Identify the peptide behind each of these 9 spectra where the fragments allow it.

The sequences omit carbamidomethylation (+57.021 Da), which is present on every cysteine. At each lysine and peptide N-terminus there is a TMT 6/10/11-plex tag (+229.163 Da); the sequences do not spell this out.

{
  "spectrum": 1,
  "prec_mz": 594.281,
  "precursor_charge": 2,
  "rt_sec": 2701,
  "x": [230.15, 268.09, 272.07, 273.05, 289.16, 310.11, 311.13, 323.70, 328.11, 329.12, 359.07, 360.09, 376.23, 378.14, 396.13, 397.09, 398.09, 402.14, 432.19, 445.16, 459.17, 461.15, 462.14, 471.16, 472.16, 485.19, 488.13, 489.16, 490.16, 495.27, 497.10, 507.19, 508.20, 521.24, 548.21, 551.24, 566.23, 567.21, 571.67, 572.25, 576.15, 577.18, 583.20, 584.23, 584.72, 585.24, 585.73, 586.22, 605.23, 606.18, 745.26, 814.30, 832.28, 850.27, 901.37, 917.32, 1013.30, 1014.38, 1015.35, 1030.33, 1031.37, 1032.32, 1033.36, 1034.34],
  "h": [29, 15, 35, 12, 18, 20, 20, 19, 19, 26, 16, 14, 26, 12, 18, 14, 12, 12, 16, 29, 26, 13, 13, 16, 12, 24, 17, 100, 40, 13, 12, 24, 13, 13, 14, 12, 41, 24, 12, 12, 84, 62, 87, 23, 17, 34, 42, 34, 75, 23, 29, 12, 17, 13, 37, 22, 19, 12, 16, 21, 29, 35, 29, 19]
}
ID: MEDTGSYR (strong)
Backbone bonds with an ion: 3 of 7
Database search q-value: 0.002
Protein: SLAM family member 6 (SLAMF6, Q96DU3)
Location: 101-108
Species: Homo sapiens
Peaks accounted for:
- y5, 583.20
- y5 iso1, 584.23
- parent-H2O++, 585.24
- parent-NH3++, 586.22
- b3, 605.23
- b3 iso1, 606.18
- b5-H2O, 745.26
- b6-H2O, 832.28
- b6, 850.27
- b7, 1013.30
- b7 iso1, 1014.38

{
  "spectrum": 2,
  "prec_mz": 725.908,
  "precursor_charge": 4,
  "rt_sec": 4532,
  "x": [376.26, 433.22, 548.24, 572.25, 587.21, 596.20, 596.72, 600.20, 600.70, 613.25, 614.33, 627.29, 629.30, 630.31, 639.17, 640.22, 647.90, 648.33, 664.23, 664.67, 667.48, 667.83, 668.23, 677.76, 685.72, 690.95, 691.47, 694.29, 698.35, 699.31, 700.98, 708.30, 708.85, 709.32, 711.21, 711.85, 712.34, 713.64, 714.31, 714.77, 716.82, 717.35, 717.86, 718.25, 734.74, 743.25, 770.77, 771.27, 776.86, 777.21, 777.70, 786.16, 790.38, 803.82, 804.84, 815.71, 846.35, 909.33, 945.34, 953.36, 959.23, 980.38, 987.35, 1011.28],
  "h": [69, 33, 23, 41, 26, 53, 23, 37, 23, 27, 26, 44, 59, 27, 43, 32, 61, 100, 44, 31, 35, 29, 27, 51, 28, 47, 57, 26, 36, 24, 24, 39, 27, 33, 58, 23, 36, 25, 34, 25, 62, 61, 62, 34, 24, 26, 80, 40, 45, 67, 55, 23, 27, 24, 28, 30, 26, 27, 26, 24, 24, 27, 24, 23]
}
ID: GDGPVQGIINFEQKESNGPVK (strong)
Backbone bonds with an ion: 6 of 20
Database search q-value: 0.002
Protein: Superoxide dismutase [Cu-Zn] (SOD1, P00441)
Location: 11-31
Species: Homo sapiens
Peaks accounted for:
- y1, 376.26
- y3, 572.25
- y4, 629.30
- y4 iso1, 630.31
- b11++, 664.23
- y5, 743.25
- b8, 953.36

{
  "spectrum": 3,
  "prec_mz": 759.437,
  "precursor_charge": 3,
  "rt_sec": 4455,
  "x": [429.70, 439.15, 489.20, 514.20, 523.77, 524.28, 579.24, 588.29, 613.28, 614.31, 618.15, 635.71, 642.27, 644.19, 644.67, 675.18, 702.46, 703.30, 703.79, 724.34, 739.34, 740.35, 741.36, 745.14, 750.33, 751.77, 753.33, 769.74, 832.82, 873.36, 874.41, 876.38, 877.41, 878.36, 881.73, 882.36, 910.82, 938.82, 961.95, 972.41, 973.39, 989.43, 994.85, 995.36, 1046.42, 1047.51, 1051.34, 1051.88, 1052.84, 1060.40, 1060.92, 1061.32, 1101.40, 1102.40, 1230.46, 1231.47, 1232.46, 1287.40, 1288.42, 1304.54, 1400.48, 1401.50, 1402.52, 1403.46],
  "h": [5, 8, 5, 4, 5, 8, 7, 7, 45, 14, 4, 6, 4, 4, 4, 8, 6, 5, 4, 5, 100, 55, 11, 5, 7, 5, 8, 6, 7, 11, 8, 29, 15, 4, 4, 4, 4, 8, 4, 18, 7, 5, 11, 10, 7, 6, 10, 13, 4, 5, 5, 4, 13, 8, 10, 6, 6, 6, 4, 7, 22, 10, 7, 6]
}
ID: LNRQQTMELGHHILK (weak)
Peaks accounted for:
- b2-H2O, 439.15
- y2, 489.20
- y7++, 523.77
- y8++, 588.29
- b3, 613.28
- b3 iso1, 614.31
- b4-NH3, 724.34
- y4, 739.34
- y4 iso1, 740.35
- y5, 876.38
- y5 iso1, 877.41
- y7, 1046.42
- b7, 1101.40
- b7 iso1, 1102.40
- b8, 1230.46
- b8 iso1, 1231.47
- b10, 1400.48
- b10 iso1, 1401.50

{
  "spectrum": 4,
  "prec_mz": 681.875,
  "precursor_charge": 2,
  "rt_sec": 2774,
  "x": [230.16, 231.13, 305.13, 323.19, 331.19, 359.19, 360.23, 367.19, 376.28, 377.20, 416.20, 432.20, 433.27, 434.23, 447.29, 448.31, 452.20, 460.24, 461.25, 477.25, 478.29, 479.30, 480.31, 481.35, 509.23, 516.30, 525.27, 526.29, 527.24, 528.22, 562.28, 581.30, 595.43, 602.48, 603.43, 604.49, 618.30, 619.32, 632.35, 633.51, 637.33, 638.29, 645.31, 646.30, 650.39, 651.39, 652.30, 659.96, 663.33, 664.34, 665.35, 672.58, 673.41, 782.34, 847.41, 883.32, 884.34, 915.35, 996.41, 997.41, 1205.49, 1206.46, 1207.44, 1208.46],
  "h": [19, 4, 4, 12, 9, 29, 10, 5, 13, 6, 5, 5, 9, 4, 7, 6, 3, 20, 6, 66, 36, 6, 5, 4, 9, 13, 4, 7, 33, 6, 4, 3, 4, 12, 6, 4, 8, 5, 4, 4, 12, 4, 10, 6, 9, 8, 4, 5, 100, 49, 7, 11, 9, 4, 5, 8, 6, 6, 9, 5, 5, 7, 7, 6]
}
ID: HLTHENVQR (strong)
Backbone bonds with an ion: 5 of 8
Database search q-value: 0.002
Peaks accounted for:
- y5++, 323.19
- b1, 367.19
- y7-H2O++, 433.27
- a2, 452.20
- y4, 516.30
- b3, 581.30
- y5, 645.31
- parent-H2O++, 672.58
- y6, 782.34
- b5, 847.41
- y7, 883.32
- y8, 996.41
- y8 iso1, 997.41

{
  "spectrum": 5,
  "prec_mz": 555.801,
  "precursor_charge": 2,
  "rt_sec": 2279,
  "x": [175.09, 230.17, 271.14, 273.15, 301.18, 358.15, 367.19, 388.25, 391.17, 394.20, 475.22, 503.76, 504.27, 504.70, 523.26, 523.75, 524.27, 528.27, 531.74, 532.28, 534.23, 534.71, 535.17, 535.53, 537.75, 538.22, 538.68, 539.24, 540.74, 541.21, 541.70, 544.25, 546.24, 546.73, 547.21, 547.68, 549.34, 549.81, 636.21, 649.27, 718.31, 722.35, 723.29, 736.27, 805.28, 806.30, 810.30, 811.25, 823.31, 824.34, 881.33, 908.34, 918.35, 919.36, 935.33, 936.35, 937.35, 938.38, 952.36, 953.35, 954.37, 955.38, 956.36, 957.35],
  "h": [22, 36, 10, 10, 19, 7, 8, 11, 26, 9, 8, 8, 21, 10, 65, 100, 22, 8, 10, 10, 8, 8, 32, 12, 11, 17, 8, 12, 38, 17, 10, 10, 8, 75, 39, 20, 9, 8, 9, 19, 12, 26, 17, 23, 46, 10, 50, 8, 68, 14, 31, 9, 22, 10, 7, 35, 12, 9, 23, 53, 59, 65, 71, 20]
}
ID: ASSSSSSIR (very strong)
Backbone bonds with an ion: 8 of 8
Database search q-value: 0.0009
Protein: Pro-interleukin-16 (IL16, Q14005)
Location: 832-840
Species: Homo sapiens
Peaks accounted for:
- y1, 175.09
- y2-NH3, 271.14
- a1, 273.15
- b1, 301.18
- y3-NH3, 358.15
- b2, 388.25
- b3, 475.22
- a4, 534.23
- b4-H2O, 544.25
- parent-H2O++, 546.73
- y5, 549.34
- y6, 636.21
- b5, 649.27
- b6-H2O, 718.31
- y7, 723.29
- b6, 736.27
- b7-H2O, 805.28
- b7-H2O iso1, 806.30
- y8, 810.30
- y8 iso1, 811.25
- b7, 823.31
- b7 iso1, 824.34
- b8-H2O, 918.35
- b8-H2O iso1, 919.36
- b8, 936.35
- b8 iso1, 937.35

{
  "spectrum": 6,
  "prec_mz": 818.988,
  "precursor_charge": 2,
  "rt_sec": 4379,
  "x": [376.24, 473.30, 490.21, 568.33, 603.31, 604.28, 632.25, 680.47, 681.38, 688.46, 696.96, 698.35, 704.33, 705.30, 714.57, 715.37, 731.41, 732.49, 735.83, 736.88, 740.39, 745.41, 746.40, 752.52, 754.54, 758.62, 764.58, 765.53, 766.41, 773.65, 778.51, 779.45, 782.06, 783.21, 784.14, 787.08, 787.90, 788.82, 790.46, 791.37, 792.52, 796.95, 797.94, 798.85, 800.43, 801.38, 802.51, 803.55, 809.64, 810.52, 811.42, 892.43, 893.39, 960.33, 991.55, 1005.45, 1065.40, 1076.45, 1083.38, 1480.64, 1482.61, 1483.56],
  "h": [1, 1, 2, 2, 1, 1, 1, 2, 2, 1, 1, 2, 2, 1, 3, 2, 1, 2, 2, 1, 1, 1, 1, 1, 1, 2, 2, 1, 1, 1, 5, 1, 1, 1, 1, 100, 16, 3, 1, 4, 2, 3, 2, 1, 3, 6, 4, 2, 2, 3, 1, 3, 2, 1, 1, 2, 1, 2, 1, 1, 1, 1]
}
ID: AM[Oxidation]LALTSTLNK (strong)
Backbone bonds with an ion: 3 of 10
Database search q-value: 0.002
Protein: Protein OS-9 (OS9, Q13438)
Location: 489-499
Species: Homo sapiens
Peaks accounted for:
- y5, 791.37
- y5 iso1, 792.52
- y6, 892.43
- y6 iso1, 893.39
- y7, 1005.45

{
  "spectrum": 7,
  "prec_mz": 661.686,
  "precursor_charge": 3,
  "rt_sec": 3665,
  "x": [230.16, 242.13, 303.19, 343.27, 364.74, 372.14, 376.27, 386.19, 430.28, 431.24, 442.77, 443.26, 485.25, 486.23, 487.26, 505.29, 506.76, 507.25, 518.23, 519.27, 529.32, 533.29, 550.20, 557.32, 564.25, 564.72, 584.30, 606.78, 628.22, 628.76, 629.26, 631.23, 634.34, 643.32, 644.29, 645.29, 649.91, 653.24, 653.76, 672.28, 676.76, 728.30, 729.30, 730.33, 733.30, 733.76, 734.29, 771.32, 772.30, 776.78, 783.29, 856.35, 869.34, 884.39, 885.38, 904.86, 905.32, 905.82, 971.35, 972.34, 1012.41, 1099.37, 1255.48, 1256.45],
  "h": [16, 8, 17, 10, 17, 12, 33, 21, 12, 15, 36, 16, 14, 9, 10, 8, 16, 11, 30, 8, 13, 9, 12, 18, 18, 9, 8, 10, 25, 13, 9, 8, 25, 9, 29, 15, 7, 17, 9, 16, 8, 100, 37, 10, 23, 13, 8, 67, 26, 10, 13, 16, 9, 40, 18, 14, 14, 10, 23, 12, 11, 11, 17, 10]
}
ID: GQQEVLQDQPLSQGAR (very strong)
Backbone bonds with an ion: 12 of 15
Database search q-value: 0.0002
Protein: Integrin beta-7 (ITGB7, P26010)
Location: 101-116
Species: Homo sapiens
Peaks accounted for:
- y3, 303.19
- y7++, 364.74
- y4, 431.24
- b6++, 442.77
- y5, 518.23
- y5 iso1, 519.27
- y10++, 550.20
- b8++, 564.25
- y11++, 606.78
- b9++, 628.22
- y6, 631.23
- a4, 644.29
- b4, 672.28
- b10++, 676.76
- y7, 728.30
- y7 iso1, 729.30
- b11++, 733.30
- b5, 771.32
- b5 iso1, 772.30
- b12++, 776.78
- y8, 856.35
- b14++, 869.34
- b6, 884.39
- b6 iso1, 885.38
- b15++, 905.32
- y9, 971.35
- y9 iso1, 972.34
- b7, 1012.41
- y10, 1099.37
- b9, 1255.48
- b9 iso1, 1256.45

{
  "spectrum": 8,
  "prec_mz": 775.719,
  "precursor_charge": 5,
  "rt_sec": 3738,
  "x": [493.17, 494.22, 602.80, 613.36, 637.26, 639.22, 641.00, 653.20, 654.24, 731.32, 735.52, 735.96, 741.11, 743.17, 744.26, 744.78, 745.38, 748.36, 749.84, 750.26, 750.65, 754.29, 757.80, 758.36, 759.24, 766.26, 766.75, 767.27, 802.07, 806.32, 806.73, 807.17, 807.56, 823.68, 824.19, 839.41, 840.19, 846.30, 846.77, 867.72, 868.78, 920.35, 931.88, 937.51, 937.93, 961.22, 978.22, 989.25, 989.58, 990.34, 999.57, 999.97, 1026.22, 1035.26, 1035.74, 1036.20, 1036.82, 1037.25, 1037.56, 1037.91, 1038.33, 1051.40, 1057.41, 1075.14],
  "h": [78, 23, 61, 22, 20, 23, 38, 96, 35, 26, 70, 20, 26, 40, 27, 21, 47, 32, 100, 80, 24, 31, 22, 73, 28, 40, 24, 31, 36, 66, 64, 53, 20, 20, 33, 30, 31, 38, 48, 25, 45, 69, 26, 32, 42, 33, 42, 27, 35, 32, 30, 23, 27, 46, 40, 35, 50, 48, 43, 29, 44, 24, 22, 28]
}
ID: CSCSGQSSGHLCECDDASCERHEGILCGGFGR (very strong)
Backbone bonds with an ion: 8 of 31
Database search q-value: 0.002
Protein: Integrin beta-7 (ITGB7, P26010)
Location: 548-579
Species: Homo sapiens
Peaks accounted for:
- y5, 493.17
- y5 iso1, 494.22
- b3, 637.26
- b10++, 639.22
- y6, 653.20
- y6 iso1, 654.24
- y7, 766.26
- y17++, 961.22
- b16++, 1035.26
- y28+++, 1051.40

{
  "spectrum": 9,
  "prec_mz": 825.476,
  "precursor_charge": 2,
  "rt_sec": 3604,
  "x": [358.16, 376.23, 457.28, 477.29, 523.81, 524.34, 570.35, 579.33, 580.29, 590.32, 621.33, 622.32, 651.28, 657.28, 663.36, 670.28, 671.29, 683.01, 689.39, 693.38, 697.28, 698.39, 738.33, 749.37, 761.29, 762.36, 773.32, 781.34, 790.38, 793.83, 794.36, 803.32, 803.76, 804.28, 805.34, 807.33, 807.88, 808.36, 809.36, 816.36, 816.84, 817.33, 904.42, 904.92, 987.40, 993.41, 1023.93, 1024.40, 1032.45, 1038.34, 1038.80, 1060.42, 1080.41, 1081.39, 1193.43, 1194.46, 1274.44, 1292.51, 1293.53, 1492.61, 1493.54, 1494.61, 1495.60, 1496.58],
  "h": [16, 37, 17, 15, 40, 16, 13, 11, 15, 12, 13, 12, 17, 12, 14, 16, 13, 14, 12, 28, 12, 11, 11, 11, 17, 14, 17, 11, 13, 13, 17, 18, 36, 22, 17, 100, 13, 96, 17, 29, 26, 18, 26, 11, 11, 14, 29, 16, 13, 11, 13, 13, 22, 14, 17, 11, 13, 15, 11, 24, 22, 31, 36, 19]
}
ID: QVLSGSGESVTK (very strong)
Backbone bonds with an ion: 7 of 11
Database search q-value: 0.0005
Protein: Transcription termination factor 2 (TTF2, Q9UNY4)
Location: 1139-1150
Species: Homo sapiens
Peaks accounted for:
- b1, 358.16
- y1, 376.23
- b2, 457.28
- y2, 477.29
- b3, 570.35
- b4, 657.28
- y4, 663.36
- b5-NH3, 697.28
- parent-H2O++, 816.36
- b8, 987.40
- y8, 993.41
- y9, 1080.41
- y9 iso1, 1081.39
- y10, 1193.43
- y10 iso1, 1194.46
- y11, 1292.51
- y11 iso1, 1293.53

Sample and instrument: The study's record names Homo sapiens and Bos taurus. Conditions of this sample: strain: MM.1S; material: cells. The peptides come from proteins digested with trypsin. Run on Orbitrap Fusion Lumos, fragmented with CID. The fragment scans are low resolution (about ±0.5 m/z).